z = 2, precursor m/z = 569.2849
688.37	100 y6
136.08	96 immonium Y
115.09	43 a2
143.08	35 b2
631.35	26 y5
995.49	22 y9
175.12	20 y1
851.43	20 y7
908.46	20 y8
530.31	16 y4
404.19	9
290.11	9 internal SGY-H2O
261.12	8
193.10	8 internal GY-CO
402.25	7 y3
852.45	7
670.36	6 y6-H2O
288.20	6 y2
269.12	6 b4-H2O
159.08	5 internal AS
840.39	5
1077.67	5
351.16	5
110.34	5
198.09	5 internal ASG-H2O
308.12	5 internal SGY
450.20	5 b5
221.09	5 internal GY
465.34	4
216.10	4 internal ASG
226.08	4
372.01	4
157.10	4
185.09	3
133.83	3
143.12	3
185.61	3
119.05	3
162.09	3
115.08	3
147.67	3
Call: AASGYGTQNIR (confident)
Mods: none | Theoretical neutral mass: 1136.5574 Da | Precursor error: -1.9 ppm | Bonds covered: 9 of 10 | Observed mass: 1136.555 Da | Residues whose order the peaks leave open: none

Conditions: Sample source (organism): Homo sapiens. Fragmentation | HCD.